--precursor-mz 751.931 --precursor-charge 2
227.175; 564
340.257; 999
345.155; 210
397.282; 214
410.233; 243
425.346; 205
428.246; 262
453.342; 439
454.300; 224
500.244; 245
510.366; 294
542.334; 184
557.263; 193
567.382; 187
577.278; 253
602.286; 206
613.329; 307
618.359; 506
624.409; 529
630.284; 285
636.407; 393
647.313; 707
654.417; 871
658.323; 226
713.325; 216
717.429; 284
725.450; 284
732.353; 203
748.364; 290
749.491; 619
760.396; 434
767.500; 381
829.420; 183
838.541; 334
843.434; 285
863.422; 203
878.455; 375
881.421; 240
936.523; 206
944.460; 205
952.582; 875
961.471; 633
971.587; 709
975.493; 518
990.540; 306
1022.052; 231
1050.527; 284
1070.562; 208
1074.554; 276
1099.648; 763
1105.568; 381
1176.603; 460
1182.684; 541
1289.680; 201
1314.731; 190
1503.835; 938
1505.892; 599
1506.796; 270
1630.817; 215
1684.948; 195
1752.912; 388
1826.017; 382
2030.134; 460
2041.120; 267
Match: ILIIGGSIANFTNVA
Assignment confidence: very high, 99%
Molecular formula: C69H115N17O20; Cleavages seen: 11 of 14; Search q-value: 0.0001; Taxon: Mus musculus; Peptide ends: one end was not made by the enzyme; Residues the ladder does not order: T12-N13, V14-A15
Fragment ions: y11 (1050.527), b2 (227.175), b3 (340.257), b4 (453.342), b5 (510.366), b6 (567.382), b7 (654.417), b8 (767.500), b9 (838.541), b10 (952.582), b11 (1099.648), b13 (1314.731), y6-H2O (647.313), y10-H2O (975.493), b7-H2O (636.407), b8-H2O (749.491), b12-H2O (1182.684), a4 (425.346), int LIIG (397.282)

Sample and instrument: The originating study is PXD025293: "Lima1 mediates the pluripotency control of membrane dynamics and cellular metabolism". The sample originates from Mus musculus. Proximity-biotinylated lysates (1 mg) digested with LysC/trypsin; biotinylated peptides enriched with anti-biotin antibody beads; C18 Stage tips; nanoElute C18 90 min gradient; timsTOF Pro positive mode PASEF. The sample: treatment: proximity-dependent biotinylation of Lima1 interactors; extract: anti-biotin antibody enrichment of biotinylated peptides. Digestion enzyme: trypsin. Recorded on timsTOF Pro. Note that fragments of known charge are reported as if singly charged.